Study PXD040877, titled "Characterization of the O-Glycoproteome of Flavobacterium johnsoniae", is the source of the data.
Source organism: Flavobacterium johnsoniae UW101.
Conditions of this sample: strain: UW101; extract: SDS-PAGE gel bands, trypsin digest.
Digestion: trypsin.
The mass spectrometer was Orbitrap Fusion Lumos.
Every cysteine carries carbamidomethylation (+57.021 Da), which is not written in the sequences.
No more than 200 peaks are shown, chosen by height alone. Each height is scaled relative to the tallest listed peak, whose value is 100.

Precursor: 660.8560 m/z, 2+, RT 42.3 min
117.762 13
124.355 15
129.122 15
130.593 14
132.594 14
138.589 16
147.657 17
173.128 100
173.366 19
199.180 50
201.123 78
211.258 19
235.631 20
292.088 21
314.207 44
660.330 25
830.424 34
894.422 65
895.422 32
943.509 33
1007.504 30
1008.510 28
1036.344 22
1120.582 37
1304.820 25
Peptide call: SIIIDM[Oxidation]VDALSK
Reliability: 0.90
Close rivals: none
Calculated mass: 1319.7007 Da
Precursor mass error: -2.4 ppm
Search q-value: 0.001
Source protein: Alpha-glycosyltransferase-like protein Glycosyltransferase family 4 (Fjoh_0338, A5FN53)
Protein's organism: Flavobacterium johnsoniae
Order not fixed by the main ion series: S1-I2, D5-K12
Fragment ions: a2 at 173.128, b2 at 201.123, b3 at 314.207, y8-CH4SO at 830.424, y8 at 894.422, y8 isotope at 895.422, y9-CH4SO at 943.509, y9 at 1007.504, y9 isotope at 1008.510, y10 at 1120.582